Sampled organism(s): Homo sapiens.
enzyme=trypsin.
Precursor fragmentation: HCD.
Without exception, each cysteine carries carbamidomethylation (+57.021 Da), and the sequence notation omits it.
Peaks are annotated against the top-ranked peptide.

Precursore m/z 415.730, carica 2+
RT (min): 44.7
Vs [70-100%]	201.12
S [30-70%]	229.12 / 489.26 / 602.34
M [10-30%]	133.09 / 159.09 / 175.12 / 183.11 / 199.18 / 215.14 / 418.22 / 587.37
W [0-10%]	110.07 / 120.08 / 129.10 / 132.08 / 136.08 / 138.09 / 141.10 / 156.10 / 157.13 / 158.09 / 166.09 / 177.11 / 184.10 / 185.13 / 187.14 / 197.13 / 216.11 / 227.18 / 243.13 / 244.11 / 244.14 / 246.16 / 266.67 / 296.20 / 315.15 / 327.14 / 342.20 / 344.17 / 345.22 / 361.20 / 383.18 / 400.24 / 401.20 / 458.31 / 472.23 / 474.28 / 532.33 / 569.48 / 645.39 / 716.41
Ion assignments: y1 +R 175.12 | y2 +W 361.20 | y3 +G 418.22 | y4 +A 489.26 | y5 +L 602.34 | b2 +DL 229.12 | b3 +L 342.20 | y1-NH3 158.09 | y2-NH3 344.17 | y3-NH3 401.20 | y4-NH3 472.23 | a2 201.12 | int LA-CO 157.13 | int LA 185.13 | int LL-CO 199.18 | int GW-CO 216.11 | int LL 227.18 | int GW 244.11 | int AGW 315.15 | Imm-W 159.09
First choice: DLLAGWR
Match confidence: 0.99
PTMs: none
Molecular formula: C38H59N11O10
Cleavages seen: 5 of 6
Source protein: tRNA (guanosine(18)-2'-O)-methyltransferase TARBP1 (TARBP1, Q13395)
Position in protein: 127-133
Protein's organism: Homo sapiens
Measured neutral mass: 829.445 Da